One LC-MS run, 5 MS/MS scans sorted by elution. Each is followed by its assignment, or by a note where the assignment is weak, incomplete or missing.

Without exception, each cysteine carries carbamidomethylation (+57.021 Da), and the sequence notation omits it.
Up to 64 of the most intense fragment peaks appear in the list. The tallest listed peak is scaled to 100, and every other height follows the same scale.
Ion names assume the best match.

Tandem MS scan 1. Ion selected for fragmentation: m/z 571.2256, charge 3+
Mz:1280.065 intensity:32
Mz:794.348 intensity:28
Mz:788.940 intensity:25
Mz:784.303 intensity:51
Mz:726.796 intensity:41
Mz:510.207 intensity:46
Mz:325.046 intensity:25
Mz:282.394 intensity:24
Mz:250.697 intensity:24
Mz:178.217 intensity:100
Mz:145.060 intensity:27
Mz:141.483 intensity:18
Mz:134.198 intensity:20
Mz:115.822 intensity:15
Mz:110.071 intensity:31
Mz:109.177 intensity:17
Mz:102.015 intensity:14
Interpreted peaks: -
Sequences that fit: no peptide assigned

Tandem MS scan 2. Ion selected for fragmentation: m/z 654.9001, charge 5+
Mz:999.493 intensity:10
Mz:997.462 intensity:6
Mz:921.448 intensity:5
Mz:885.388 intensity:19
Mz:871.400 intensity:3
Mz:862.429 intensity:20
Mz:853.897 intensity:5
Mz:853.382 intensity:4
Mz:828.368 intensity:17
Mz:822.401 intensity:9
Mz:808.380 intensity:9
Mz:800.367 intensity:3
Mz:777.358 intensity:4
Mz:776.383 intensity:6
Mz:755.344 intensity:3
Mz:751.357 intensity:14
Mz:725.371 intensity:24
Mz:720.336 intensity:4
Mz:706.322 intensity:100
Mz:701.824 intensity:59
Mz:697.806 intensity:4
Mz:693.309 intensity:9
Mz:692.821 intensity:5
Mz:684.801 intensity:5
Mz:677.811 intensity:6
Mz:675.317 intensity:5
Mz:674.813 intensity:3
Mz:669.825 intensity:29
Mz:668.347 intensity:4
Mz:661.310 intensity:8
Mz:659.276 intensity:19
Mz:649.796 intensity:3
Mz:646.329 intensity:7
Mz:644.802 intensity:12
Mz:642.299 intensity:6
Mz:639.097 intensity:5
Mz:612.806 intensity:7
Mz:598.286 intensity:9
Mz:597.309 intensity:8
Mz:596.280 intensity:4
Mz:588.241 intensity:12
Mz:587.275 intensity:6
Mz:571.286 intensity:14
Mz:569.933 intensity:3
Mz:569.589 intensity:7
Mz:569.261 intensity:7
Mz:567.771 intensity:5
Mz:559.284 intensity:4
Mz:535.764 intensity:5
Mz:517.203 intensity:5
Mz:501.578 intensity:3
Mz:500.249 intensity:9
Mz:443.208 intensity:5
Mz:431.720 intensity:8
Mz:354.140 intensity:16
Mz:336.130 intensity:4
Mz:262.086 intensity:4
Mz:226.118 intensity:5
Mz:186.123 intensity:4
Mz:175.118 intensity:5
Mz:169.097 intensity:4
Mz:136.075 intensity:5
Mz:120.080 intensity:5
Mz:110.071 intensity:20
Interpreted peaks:
706.322: b13++
701.824: y13++
669.825: y13-CH4SO++
725.371: y7+
862.429: y8+
110.071: immonium H
659.276: b6+
885.388: b16++
828.368: b15++
354.140: b3+
571.286: y11++
751.357: y14++
588.241: b5+
644.802: y12++
999.493: y9+
500.249: y9++
693.309: y13-NH3++
808.380: y15++
597.309: y5+
431.720: y8++
612.806: y12-CH4SO++
997.462: b9+
776.383: y15-CH4SO++
677.811: b12++
587.275: b11-H2O++
136.075: immonium Y
567.771: b10++
517.203: b4+
226.118: internal PQ
535.764: y10++
175.118: y1+
120.080: immonium F
443.208: internal HYAA
336.130: b3-H2O+
668.347: y6+
697.806: b13-NH3++
596.280: b11++
262.086: internal M[Oxidation]N
169.097: internal AP
871.400: y24+++
Sequences that fit:
- SEHYAAPQLHGYGPM[Oxidation]NVNM[Oxidation]AAHHGAGAFFR, very high, 99%
Chemical formula: C144H204N44O41S2

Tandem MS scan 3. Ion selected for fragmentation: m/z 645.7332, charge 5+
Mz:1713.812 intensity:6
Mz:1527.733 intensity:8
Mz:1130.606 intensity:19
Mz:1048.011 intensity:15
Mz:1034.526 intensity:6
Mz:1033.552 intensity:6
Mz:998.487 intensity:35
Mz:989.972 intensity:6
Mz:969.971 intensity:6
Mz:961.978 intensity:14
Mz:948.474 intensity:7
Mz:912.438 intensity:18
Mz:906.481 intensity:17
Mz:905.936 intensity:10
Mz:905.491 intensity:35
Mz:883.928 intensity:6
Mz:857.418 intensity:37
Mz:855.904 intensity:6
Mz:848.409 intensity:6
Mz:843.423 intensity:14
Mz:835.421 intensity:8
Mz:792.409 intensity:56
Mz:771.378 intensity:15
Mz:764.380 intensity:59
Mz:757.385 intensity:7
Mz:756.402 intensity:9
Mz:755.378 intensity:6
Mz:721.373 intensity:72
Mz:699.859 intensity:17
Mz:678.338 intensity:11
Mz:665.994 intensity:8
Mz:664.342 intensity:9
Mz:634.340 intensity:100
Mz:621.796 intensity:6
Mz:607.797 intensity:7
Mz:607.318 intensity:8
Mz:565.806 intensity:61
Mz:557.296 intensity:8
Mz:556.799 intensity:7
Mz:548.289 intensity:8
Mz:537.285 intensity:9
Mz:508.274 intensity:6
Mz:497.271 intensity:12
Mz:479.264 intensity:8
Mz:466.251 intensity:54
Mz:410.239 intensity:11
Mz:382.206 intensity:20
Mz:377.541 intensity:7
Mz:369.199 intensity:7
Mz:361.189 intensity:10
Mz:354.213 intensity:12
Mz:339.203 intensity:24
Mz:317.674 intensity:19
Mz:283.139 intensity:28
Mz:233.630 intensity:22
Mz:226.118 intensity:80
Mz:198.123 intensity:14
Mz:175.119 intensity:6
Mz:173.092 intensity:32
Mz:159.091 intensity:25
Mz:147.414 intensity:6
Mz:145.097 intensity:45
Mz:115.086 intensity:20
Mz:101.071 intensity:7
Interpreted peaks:
634.340: y6+
226.118: internal PQ
721.373: y7+
565.806: y11++
764.380: b14++
792.409: y8+
466.251: y4+
145.097: a2+
857.418: b15++
998.487: b18++
905.491: y9+
173.092: b2+
283.139: internal PQG
159.091: immonium W
339.203: internal PQL
233.630: y4++
382.206: internal PQGV
1130.606: y11+
317.674: y6++
906.481: y9+ M+1
699.859: b13++
1048.011: b19++
198.123: internal PQ-CO
497.271: internal PQLAS
410.239: internal PQLA
361.189: y7++
905.936: b16++
756.402: y15++
537.285: y5+
664.342: b12++
665.994: b18+++
607.318: internal PQGVPQ
479.264: internal PQGVP
557.296: y11-NH3++
835.421: b23+++
556.799: y11-H2O++
607.797: b11++
377.541: y11+++
369.199: y3+
101.071: immonium Q
755.378: b14-H2O++
848.409: b15-H2O++
1033.552: y10+
175.119: y1+
508.274: y10-H2O++
969.971: b17++
1713.812: b15+
989.972: b18-NH3++
Sequences that fit:
- TALSNSPHSRYLAEWPQGVPQLASPAPGHR, very high, 99%
Chemical formula: C143H218N44O42

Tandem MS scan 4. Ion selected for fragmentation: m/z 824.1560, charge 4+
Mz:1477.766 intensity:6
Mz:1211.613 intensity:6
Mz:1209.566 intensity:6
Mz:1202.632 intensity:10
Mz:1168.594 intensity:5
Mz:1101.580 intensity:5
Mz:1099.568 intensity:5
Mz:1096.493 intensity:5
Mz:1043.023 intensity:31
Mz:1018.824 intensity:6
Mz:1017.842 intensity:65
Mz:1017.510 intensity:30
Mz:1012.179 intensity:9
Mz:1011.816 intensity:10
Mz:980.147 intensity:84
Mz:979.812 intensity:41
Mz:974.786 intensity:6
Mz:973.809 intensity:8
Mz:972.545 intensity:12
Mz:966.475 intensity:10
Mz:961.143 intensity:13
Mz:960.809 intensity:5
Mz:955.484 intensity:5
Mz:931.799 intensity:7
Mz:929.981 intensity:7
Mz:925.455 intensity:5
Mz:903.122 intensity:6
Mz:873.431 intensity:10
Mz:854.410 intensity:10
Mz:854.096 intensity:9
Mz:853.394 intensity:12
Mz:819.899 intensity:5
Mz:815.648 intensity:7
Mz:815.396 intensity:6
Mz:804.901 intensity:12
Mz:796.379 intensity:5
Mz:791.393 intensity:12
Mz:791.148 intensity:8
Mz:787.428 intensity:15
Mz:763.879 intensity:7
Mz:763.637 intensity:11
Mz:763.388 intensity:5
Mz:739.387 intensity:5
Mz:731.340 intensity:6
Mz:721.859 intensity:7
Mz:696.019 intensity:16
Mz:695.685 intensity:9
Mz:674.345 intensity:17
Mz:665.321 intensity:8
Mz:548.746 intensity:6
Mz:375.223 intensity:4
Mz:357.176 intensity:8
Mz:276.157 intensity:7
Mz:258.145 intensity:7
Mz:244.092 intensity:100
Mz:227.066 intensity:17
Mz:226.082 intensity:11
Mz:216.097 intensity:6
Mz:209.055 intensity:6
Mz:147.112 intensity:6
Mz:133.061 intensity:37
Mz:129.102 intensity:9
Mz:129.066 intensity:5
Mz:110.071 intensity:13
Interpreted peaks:
244.092: b2+
980.147: y26+++ M+1
1017.842: y27+++ M+1
979.812: y26+++
1043.023: y18++
1017.510: y27+++
674.345: y6+
227.066: b2-NH3+
696.019: y18+++ M+1
787.428: y7+
110.071: immonium H
961.143: y25+++ M+1
804.901: y14++
972.545: y9+
763.637: y27++++ M+1
226.082: b2-H2O+
873.431: y15++
1202.632: y11+
695.685: y18+++
129.102: y1-H2O+
357.176: b3+
973.809: b26+++
931.799: y24+++
763.879: y27++++ M+2
929.981: y16++
276.157: y2+
258.145: y2-H2O+
147.112: y1+
216.097: a2+
1477.766: y13+
548.746: b10++
1209.566: b11+
1211.613: y21++
1101.580: y10+
796.379: y14-NH3++
960.809: y25+++
819.899: prec-NH3++++
763.388: y27++++
1096.493: b10+
739.387: y13++
1099.568: y19++
375.223: y3+
Sequences that fit:
- DQLGSSFHSHLPELHMFQTEGKIGNQVEK, very high, 99%
Chemical formula: C144H221N41O46S

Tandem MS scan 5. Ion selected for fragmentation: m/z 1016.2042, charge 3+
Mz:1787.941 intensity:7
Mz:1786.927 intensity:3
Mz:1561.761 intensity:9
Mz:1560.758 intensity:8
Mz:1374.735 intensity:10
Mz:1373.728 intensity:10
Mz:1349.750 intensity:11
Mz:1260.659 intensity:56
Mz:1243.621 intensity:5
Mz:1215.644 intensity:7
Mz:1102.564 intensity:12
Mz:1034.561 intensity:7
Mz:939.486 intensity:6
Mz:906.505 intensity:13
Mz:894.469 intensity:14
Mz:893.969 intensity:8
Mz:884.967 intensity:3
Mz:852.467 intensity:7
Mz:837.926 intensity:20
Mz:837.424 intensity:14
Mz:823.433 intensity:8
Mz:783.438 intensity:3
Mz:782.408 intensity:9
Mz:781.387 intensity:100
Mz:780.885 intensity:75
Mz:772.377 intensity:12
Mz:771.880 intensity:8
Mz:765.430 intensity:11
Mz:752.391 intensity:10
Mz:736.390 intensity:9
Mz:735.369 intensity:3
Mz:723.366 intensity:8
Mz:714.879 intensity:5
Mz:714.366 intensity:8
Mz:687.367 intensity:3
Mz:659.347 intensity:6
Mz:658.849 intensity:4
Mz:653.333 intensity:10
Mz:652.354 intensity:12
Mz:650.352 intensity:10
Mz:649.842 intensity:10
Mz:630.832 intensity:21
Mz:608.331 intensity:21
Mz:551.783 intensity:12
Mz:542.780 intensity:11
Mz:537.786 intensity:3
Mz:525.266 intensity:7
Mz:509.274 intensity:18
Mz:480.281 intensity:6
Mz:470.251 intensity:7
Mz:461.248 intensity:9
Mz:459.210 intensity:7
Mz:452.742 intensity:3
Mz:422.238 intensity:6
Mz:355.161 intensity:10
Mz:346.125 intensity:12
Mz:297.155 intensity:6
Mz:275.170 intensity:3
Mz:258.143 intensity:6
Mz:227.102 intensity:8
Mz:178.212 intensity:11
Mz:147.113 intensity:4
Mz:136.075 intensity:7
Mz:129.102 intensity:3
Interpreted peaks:
781.387: b14++ M+1
780.885: b14++
1260.659: y11+
608.331: y5+
630.832: y11++
837.926: b15++ M+1
509.274: y4+
894.469: b16++ M+1
837.424: b15++
906.505: y8+
652.354: b6+
772.377: b14-NH3++
1102.564: b10+
551.783: b10++
346.125: internal TED
542.780: b10-H2O++
765.430: b7+
650.352: b12-H2O++ M+1
1374.735: y12+ M+1
649.842: b12-H2O++
1373.728: y12+
355.161: internal PEQ
1561.761: b14+ M+1
461.248: b9-H2O++
736.390: y6+
771.880: b14-H2O++
1560.758: b14+
227.102: internal PE
714.366: b13-H2O++
723.366: b13++
893.969: b16++
459.210: internal LTED
525.266: internal PEQGL
1215.644: b11+
1034.561: y9+
470.251: b9++
136.075: immonium Y
852.467: b8+
422.238: y3+
939.486: b9+
258.143: y2-NH3+
1243.621: y11-NH3+
714.879: b13-H2O++ M+1
147.113: y1+
658.849: b12++
687.367: y12++
275.170: y2+
884.967: b16-H2O++
1786.927: b16+
129.102: y1-H2O+
Sequences that fit:
- TARHSVLSSYLTEDILPEQGLQVSFQK, very high, 99%
Chemical formula: C135H216N36O44

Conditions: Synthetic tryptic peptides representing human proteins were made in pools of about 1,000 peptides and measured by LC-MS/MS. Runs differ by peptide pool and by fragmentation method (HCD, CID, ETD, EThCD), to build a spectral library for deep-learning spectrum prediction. Sample details: run type: standard; material: synthetic tryptic peptide pool. Peptides were fragmented with HCD and the spectra were recorded on Orbitrap Fusion ETD. Origin: chemical peptide synthesis.